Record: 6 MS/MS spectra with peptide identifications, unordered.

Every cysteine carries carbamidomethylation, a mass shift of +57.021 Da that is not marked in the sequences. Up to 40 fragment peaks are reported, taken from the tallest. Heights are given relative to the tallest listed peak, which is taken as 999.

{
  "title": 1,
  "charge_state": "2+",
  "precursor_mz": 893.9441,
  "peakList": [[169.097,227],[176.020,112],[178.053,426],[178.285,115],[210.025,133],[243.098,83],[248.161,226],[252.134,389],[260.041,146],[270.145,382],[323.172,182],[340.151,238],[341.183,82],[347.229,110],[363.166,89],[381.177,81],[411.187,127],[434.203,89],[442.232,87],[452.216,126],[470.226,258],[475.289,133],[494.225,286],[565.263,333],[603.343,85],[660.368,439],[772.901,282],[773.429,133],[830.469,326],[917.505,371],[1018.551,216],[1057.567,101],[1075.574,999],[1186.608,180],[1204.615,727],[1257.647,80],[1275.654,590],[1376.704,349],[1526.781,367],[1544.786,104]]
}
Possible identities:
  (ac)-AEPATAEGTSGLGQQVTK [99%]
Mass error: -0.5 ppm; Matched intensity: 82%; Cleavages seen: 14 of 17; Order not shown by the fragments: A1-E2, G11-L12, T17-K18
Annotated peaks: 169.097: internal-PA, 243.098: b2, 248.161: y2, 252.134: internal-PAT-H2O, 270.145: internal-PAT, 340.151: b3, 341.183: internal-PATA, 347.229: y3, 411.187: b4, 470.226: internal-PATAE, 475.289: y4, 494.225: b5-H2O, 565.263: b6-H2O, 603.343: y5, 660.368: y6, 772.901: y16++, 830.469: y8, 917.505: y9, 1018.551: y10, 1057.567: y11-H2O, 1075.574: y11, 1186.608: y12-H2O, 1204.615: y12, 1257.647: y13-H2O, 1275.654: y13, 1376.704: y14, 1526.781: y16-H2O, 1544.786: y16

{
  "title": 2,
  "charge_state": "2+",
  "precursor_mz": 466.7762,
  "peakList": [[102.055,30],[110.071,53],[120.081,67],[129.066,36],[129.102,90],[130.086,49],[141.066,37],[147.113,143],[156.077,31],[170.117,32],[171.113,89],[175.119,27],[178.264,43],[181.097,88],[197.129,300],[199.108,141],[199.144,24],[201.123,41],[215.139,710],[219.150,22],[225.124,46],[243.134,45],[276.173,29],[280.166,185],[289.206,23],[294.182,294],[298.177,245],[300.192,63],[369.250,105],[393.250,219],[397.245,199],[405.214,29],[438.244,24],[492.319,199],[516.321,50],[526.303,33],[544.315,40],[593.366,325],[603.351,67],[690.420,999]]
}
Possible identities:
  ELPTVVFK [99%]
Mass error: -0.0 ppm; Matched intensity: 83%; Cleavages seen: 6 of 7; Order not shown by the fragments: E1-L2
Annotated peaks: 102.055: a1, 120.081: Imm-F, 129.102: y1-H2O, 130.086: y1-NH3, 147.113: y1, 171.113: internal-PT-CO, 181.097: internal-PT-H2O, 199.108: internal-PT, 199.144: internal-VV, 201.123: internal-TV, 215.139: a2, 225.124: b2-H2O, 243.134: b2, 276.173: y2-H2O, 280.166: internal-PTV-H2O, 294.182: y2, 298.177: internal-PTV, 300.192: internal-TVV, 393.250: y3, 397.245: internal-PTVV, 492.319: y4, 544.315: internal-PTVVF, 593.366: y5, 690.420: y6

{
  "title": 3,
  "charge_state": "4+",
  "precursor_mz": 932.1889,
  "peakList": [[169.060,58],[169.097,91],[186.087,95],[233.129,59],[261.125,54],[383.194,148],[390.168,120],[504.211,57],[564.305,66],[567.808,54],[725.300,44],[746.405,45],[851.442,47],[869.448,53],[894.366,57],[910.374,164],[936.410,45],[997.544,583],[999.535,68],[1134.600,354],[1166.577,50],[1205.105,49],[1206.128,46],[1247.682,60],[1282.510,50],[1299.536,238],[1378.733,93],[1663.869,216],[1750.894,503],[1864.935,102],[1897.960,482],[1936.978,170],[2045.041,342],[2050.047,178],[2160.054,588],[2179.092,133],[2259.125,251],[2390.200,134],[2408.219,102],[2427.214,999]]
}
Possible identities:
  GQFGDSGFNPYEPAVDFFSGDIMIHPVTNRPADK [90%]
Mass error: +0.2 ppm; Matched intensity: 82%; Cleavages seen: 14 of 33; Order not shown by the fragments: G1-Q2, F3-N9, P10-E12, P13-A14, G20-D21, P26-K34
Annotated peaks: 169.060: b2-NH3, 169.097: internal-PA, 186.087: b2, 233.129: internal-PY-CO, 261.125: internal-PY, 383.194: internal-PAVD, 390.168: internal-PYE, 504.211: internal-NPYE, 567.808: y10++, 746.405: y13++, 910.374: b9, 997.544: y9, 1134.600: y10, 1205.105: y22-H2O++, 1247.682: y11, 1282.510: b12-NH3, 1299.536: b12, 1378.733: y12, 1663.869: y15, 1750.894: y16, 1897.960: y17, 2045.041: y18, 2160.054: y19, 2259.125: y20, 2427.214: y22

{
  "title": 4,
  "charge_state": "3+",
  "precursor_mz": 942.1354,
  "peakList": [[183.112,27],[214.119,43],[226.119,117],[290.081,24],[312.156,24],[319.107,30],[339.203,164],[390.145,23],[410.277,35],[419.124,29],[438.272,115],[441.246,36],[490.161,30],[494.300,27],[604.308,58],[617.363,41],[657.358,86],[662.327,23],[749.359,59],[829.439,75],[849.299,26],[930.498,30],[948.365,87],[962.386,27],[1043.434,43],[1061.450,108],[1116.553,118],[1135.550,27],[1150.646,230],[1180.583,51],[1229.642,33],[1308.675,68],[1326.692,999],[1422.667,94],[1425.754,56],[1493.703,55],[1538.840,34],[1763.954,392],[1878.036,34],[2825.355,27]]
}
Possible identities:
  VTEECEEAIPQLVPIGETPDKENVK [90%]
Mass error: -0.2 ppm; Matched intensity: 74%; Cleavages seen: 10 of 24; Order not shown by the fragments: V1-A8, P10-Q11, G16-E17, P19-D20, K21-K25
Annotated peaks: 183.112: b2-H2O, 214.119: internal-NV, 226.119: internal-PQ, 290.081: internal-EC, 312.156: b3-H2O, 339.203: internal-IPQ, 419.124: internal-EEC, 438.272: internal-PQLV, 490.161: internal-CEEA, 617.363: y5, 829.439: y7, 930.498: y8, 948.365: b8, 1043.434: b9-H2O, 1061.450: b9, 1116.553: y10, 1229.642: y11, 1308.675: y12-H2O, 1326.692: y12, 1425.754: y13, 1538.840: y14, 1763.954: y16

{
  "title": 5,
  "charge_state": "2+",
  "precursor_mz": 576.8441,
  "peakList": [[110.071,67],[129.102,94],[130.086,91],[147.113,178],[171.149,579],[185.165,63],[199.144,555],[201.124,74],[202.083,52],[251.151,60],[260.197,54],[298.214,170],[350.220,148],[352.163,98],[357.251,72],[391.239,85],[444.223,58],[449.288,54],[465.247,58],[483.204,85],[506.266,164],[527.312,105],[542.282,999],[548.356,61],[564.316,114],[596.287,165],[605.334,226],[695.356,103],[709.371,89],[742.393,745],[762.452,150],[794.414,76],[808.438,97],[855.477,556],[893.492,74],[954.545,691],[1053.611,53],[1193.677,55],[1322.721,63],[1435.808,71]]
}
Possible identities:
  VVVLHVDMLK [99%]
Mass error: -0.0 ppm; Matched intensity: 71%; Cleavages seen: 9 of 9; Order not shown by the fragments: none
Annotated peaks: 110.071: Imm-H, 129.102: y1-H2O, 130.086: y1-NH3, 147.113: y1, 171.149: a2, 199.144: b2, 251.151: internal-LH, 260.197: y2, 298.214: b3, 350.220: internal-VLH, 352.163: internal-HVD, 391.239: y3, 449.288: internal-VVLH, 465.247: internal-LHVD, 483.204: internal-HVDM, 506.266: y4, 527.312: y9++, 548.356: b5, 605.334: y5, 742.393: y6, 762.452: b7, 855.477: y7, 893.492: b8, 954.545: y8, 1053.611: y9

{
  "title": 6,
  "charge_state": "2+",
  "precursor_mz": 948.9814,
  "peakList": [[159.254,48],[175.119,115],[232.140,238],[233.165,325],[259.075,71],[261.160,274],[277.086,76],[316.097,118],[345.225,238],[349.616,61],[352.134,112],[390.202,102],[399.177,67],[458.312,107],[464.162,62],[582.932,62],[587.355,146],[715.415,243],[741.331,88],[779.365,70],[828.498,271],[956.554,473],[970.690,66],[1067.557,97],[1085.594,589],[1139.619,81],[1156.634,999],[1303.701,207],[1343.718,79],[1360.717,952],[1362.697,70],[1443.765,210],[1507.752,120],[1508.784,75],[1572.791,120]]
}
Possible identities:
  LFEM(ox)GFAEQLQEIIGR [99%]
Mass error: +1.6 ppm; Matched intensity: 87%; Cleavages seen: 14 of 15; Order not shown by the fragments: L1-F2
Annotated peaks: 175.119: y1, 232.140: y2, 233.165: a2, 259.075: internal-EM(ox)-H2O, 261.160: b2, 277.086: internal-EM(ox), 345.225: y3, 352.134: internal-M(ox)GF, 390.202: b3, 458.312: y4, 587.355: y5, 715.415: y6, 741.331: b6, 828.498: y7, 956.554: y8, 1085.594: y9, 1139.619: y10-NH3, 1156.634: y10, 1303.701: y11, 1343.718: y12-NH3, 1360.717: y12, 1443.765: y13-CH4SO, 1507.752: y13

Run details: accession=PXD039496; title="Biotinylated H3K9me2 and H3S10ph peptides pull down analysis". Source organism: Mus musculus. Peptides were generated by digestion with trypsin. Data acquired on Orbitrap Fusion Lumos. Charge deconvolution was applied to those fragments whose charge was readable.